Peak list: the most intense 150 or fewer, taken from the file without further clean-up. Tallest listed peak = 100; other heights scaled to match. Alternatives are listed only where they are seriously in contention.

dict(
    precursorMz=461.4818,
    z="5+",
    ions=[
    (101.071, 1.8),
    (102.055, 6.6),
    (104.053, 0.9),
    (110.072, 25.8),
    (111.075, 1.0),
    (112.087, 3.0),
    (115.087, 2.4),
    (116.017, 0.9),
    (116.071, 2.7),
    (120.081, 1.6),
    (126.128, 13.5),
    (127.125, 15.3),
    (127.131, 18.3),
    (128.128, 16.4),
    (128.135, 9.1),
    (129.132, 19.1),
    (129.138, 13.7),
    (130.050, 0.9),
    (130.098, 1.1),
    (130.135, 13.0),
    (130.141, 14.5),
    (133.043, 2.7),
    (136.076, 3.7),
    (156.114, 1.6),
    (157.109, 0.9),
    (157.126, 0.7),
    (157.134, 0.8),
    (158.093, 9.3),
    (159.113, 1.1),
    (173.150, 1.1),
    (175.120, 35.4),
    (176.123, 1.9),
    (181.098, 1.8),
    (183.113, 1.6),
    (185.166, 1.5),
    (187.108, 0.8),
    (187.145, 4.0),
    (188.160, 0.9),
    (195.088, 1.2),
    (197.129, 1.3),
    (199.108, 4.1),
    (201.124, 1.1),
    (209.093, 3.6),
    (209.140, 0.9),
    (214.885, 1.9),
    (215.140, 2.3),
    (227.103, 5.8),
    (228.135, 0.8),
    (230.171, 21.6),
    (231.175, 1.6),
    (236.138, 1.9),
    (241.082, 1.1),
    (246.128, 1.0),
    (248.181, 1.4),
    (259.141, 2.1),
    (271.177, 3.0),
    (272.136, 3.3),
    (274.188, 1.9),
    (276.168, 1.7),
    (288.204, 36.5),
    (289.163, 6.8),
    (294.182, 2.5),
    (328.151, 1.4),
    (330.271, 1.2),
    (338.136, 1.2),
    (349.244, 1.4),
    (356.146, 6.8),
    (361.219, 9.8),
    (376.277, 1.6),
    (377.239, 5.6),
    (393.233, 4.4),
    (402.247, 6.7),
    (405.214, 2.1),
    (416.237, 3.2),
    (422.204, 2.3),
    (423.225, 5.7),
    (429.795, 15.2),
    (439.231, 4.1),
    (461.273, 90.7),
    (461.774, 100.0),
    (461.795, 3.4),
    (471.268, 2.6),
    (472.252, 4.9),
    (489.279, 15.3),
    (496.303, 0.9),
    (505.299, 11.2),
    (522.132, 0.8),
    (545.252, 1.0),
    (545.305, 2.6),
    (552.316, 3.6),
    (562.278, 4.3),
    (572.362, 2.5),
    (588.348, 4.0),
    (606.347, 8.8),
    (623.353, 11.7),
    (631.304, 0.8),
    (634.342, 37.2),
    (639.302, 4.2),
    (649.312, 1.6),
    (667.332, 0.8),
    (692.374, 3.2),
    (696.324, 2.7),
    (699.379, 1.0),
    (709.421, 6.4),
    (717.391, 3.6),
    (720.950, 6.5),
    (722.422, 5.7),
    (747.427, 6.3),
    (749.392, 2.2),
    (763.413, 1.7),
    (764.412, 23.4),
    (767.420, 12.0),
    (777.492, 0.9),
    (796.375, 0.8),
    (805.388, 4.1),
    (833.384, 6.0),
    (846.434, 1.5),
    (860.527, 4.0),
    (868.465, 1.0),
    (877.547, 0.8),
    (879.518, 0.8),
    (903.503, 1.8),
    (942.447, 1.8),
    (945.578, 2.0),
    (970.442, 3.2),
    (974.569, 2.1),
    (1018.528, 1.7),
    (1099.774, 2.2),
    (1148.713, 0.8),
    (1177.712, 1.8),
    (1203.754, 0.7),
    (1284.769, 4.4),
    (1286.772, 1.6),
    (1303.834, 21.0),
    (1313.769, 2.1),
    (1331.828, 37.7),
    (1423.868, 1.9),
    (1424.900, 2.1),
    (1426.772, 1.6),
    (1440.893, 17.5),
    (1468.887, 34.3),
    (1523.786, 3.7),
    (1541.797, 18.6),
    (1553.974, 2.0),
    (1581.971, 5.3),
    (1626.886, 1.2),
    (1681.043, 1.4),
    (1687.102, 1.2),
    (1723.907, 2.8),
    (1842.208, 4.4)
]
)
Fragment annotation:
175.120 y1 +R
276.168 y2 +T
439.231 y3 +Y
552.316 y4 +L
623.353 y5 +A
722.422 y6 +V
416.237 b2 +[TMT6plex]-AD
860.527 b4 +SK[TMT6plex]
974.569 b5 +N
1331.828 b6 +K[TMT6plex]
1468.887 b7 +H
1581.971 b8 +L
1681.043 b9 +V
157.109 y1-18
158.093 y1-17
259.141 y2-17
422.204 y3-17
1303.834 a6
1440.893 a7
1553.974 a8
110.072 imm H
112.087 imm R-17
136.076 imm Y
230.171 intact tag
126.128 reporter ion
127.125 reporter ion
127.131 reporter ion
128.128 reporter ion
128.135 reporter ion
129.132 reporter ion
129.138 reporter ion
130.135 reporter ion
130.141 reporter ion
111.075 imm H+i
176.123 y1+i
231.175 intact tag+i
Peptide candidates:
1. [TMT6plex]-ADSK[TMT6plex]NK[TMT6plex]HLVALYTR 0.99
Molecular formula: C95[13C]12H178N25[15N]3O27 | Calculated monoisotopic mass: 2302.3730 Da | Share of listed intensity explained: 39% | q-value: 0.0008 | Protein match: Insulin receptor substrate 1 (IRS1, P35568) | Residues: 76-89

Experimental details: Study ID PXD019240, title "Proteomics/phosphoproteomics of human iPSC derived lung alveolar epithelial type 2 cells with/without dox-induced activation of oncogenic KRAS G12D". The origin of the sample is Homo sapiens. The proteins were cleaved with trypsin. Acquisition was done on Q Exactive HF-X. The software merged each recognised isotope cluster into one peak at charge 1.